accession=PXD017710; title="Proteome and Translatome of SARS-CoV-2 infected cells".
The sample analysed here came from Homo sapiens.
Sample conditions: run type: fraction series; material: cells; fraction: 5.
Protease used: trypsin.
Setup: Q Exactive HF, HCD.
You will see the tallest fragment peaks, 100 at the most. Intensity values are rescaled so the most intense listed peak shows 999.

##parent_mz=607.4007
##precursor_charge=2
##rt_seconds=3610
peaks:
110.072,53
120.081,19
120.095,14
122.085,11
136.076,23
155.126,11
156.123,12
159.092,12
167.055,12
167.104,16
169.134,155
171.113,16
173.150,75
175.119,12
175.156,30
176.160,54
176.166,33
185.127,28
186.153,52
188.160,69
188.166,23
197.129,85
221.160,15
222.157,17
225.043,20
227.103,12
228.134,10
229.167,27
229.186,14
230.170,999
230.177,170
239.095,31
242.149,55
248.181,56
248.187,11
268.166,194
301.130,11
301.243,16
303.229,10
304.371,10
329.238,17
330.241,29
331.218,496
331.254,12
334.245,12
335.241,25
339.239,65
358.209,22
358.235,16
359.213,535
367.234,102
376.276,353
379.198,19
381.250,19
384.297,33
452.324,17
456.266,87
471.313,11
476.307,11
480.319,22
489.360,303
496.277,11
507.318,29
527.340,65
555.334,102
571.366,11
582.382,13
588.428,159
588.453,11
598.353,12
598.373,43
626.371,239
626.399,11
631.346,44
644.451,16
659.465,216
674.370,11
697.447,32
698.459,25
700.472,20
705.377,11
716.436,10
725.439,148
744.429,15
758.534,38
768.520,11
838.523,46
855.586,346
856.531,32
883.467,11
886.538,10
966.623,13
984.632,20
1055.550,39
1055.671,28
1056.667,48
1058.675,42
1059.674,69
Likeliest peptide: (tmt)-EPVAVLK(tmt)
Conf.: secure, 99%
Chemical formula: C51[13C]8H102N10[15N]2O14 | Monoisotopic mass: 1212.7848 Da | Share of listed intensity explained: 71% | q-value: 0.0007 | Precursor neutral mass: 1212.787 Da | Stretches of unproven order: none
Ion assignments: 169.134 is int PV-CO; 171.113 is int VA; 197.129 is int PV; 230.170 is cleaved tag; 268.166 is int PVA; 331.218 is a1; 359.213 is b1; 367.234 is int PVAV; 376.276 is y1; 456.266 is b2; 480.319 is int PVAVL; 489.360 is y2; 527.340 is a3; 555.334 is b3; 588.428 is y3; 598.373 is a4; 626.371 is b4; 659.465 is y4; 697.447 is a5; 725.439 is b5; 758.534 is y5; 838.523 is b6; 855.586 is y6